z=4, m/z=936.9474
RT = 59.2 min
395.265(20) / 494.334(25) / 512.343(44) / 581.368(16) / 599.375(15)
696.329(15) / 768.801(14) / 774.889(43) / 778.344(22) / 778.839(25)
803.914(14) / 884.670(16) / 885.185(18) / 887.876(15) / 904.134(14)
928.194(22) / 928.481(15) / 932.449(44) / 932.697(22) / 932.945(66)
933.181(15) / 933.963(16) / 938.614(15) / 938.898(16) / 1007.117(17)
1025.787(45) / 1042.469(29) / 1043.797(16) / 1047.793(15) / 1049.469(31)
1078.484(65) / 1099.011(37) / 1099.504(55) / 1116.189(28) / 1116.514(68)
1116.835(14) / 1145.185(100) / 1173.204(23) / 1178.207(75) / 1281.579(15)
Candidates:
- VLVSLSAGGRDESNYLDDALM(ox)RQDAQDLYEAGEK (90%)
Precursor error: +0.5 ppm
Intensity explained: 70%
Bonds covered: 9 of 33
Protein match: Annexin A4 (ANXA4, P13214)
Location: 151-184
Organism: Bos taurus
Observed mass: 3743.760 Da
Order not shown by the fragments: V1-L2, G8-Y15, D17-L28, Y29-K34
Peak labels: {"y_6": 696.329, "y_18^2": 1042.469, "y_19^2": 1099.011, "y_27^3": 1025.787, "y_28^3": 1049.469, "y_29^3": 1078.484, "y_30^3": 1116.189, "y_31^3": 1145.185, "y_32^3": 1178.207, "b_5": 512.343, "b_6": 599.375, "b_15^2": 774.889, "b_5-H2O": 494.334, "b_6-H2O": 581.368, "precursor-H2O^4": 932.449, "precursor-NH3^4": 932.697, "precursor-NH3^4 iso1": 932.945, "y_19^2 iso1": 1099.504, "y_30^3 iso1": 1116.514}

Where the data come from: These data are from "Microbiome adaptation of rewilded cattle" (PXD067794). Sample source (organism): Bos taurus. Peptides were produced with trypsin as the protease. Source instrument: timsTOF Pro.